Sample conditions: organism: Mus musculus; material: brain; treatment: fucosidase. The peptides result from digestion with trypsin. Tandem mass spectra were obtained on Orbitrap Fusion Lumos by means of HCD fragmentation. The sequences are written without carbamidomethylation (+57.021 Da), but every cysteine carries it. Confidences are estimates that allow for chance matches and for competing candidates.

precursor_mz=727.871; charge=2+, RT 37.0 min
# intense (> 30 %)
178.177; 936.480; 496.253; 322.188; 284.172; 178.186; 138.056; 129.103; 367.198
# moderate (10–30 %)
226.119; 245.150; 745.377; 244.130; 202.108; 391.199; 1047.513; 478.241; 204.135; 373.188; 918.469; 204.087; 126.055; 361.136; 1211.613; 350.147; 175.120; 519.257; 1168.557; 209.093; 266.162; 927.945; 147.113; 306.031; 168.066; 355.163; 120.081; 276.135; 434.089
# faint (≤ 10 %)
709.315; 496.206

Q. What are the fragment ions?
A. 147.113 y1+ +K; 284.172 y2+ +H; 496.253 y4+ +PD; 936.480 y8+; 1211.613 y10+ +FQ; 244.130 b2+ +DK; 391.199 b3+ +F; 519.257 b4+ +Q; 129.103 y1-H2O+; 266.162 y2-H2O+; 478.241 y4-H2O+; 918.469 y8-H2O+; 1047.513 y9-NH3+; 226.119 b2-H2O+; 373.188 b3-H2O+; 350.147 internal PDH; 355.163 internal QPE; 120.081 immonium F

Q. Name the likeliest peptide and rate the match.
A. DKFQPETLPDHK - high

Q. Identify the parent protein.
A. Tissue alpha-L-fucosidase (FUCA1, Q2KIM0, Bos taurus), residues 284 to 295.

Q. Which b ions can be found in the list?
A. b2, b3 and b4.